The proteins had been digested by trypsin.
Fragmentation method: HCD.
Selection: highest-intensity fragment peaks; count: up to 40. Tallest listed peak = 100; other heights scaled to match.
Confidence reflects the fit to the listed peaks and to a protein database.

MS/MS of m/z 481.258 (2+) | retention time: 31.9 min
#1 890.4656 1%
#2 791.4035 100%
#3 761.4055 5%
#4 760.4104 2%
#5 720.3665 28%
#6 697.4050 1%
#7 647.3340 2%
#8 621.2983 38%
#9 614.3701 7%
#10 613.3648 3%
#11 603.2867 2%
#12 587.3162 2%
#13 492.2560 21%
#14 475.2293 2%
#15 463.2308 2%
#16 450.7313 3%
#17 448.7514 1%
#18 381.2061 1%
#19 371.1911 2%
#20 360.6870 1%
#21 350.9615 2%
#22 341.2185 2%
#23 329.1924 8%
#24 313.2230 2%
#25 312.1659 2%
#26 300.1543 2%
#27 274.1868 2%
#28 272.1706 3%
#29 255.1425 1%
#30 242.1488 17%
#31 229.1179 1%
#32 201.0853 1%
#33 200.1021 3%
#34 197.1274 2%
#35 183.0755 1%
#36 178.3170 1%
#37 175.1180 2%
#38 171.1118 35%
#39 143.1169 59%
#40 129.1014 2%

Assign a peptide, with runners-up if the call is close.
AVAVEYGPR (99%)

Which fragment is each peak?
143.1169 -> a2; 171.1118 -> b2; 175.1180 -> y1; 229.1179 -> VE internal; 242.1488 -> b3; 255.1425 -> y2-NH3; 272.1706 -> y2; 300.1543 -> AVE internal; 312.1659 -> y3-NH3; 313.2230 -> a4; 329.1924 -> y3; 341.2185 -> b4; 360.6870 -> y6 2+; 475.2293 -> y4-NH3; 492.2560 -> y4; 603.2867 -> y5-H2O; 621.2983 -> y5; 720.3665 -> y6; 791.4035 -> y7; 890.4656 -> y8

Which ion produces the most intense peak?
The ion at m/z 791.4035 is y7, corresponding to the last 7 residues (AVEYGPR), charge 1+.

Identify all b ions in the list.
b2, b3 and b4.